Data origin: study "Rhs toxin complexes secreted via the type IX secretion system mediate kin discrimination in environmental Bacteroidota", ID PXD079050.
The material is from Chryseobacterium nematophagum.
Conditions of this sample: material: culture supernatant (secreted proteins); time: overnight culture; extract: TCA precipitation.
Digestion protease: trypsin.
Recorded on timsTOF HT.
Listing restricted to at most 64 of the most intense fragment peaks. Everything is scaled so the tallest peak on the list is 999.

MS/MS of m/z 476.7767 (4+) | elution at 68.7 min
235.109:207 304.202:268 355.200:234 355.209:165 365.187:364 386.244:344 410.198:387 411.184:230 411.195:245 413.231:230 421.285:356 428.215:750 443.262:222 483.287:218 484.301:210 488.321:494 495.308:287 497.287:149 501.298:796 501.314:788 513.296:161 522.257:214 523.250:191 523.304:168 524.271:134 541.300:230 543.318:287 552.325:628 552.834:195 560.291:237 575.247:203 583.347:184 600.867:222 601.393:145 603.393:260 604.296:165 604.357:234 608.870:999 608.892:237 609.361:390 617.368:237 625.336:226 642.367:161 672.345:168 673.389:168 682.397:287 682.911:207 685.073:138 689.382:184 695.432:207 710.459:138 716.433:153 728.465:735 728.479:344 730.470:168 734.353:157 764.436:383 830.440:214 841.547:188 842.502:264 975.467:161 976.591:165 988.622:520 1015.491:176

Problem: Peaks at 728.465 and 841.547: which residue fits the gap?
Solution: Subtraction gives 113.082, which matches the residue mass of leucine or isoleucine (L/I) (113.084).

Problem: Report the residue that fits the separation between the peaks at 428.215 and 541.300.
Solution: The distance between the peaks is 113.085, which fits the residue mass of leucine or isoleucine (L/I), 113.084.

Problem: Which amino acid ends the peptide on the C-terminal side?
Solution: Lysine [K].

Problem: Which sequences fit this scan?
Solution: QALDLFLDFLKVPEKK
Confidence: 0.99

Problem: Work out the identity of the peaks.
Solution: 501.298 = y4; 728.465 = y6; 841.547 = y7; 421.285 = y7++; 988.622 = y8; 552.325 = y9++; 608.870 = y10++; 682.397 = y11++; 428.215 = b4; 541.300 = b5; 386.244 = y3-H2O; 483.287 = y4-H2O; 583.347 = y5-NH3; 710.459 = y6-H2O; 543.318 = y9-H2O++; 673.389 = y11-H2O++; 410.198 = b4-H2O; 411.184 = b4-NH3; 524.271 = b5-NH3; 355.200 = internal PEK; 488.321 = internal FLKV

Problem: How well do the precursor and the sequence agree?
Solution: Compared with the calculated m/z (476.7777), the error amounts to -2.2 ppm.

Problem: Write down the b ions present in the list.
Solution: b4 and b5.

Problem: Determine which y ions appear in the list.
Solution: y4, y6, y7, y8, y9, y10 and y11.